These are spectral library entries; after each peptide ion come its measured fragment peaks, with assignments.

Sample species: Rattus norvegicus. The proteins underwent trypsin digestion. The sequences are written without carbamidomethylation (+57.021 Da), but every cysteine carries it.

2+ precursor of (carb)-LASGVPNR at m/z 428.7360
```text
- mass 129.102 | rel 999 | assignment a_1
- mass 157.097 | rel 616 | assignment b_1
- mass 386.213 | rel 422 | assignment y_3
- mass 629.335 | rel 407 | assignment y_6
- mass 175.118 | rel 327 | assignment y_1
- mass 369.187 | rel 289 | assignment y_3-NH3
- mass 700.371 | rel 274 | assignment y_7
- mass 110.071 | rel 254
- mass 359.027 | rel 252
- mass 120.081 | rel 250
- mass 542.302 | rel 213 | assignment y_5
- mass 157.133 | rel 209
- mass 313.215 | rel 203
- mass 743.441 | rel 194
- mass 228.134 | rel 153 | assignment b_2
- mass 136.075 | rel 144
- mass 114.066 | rel 124
- mass 252.195 | rel 121
- mass 125.042 | rel 117
- mass 115.021 | rel 111
- mass 255.144 | rel 111
- mass 295.205 | rel 108
- mass 331.226 | rel 106
- mass 160.042 | rel 104
- mass 393.171 | rel 97
- mass 185.128 | rel 97
- mass 212.102 | rel 96 | assignment int. PN
- mass 672.402 | rel 81
- mass 130.086 | rel 75
- mass 272.134 | rel 73 | assignment y_2-NH3
- mass 147.112 | rel 72
- mass 208.952 | rel 72
- mass 116.071 | rel 70
- mass 158.092 | rel 68 | assignment y_1-NH3
- mass 354.175 | rel 64 | assignment b_4-H2O
- mass 167.055 | rel 61
- mass 682.362 | rel 60
- mass 203.127 | rel 59
- mass 171.111 | rel 58
- mass 324.132 | rel 57
```
How sure: 90%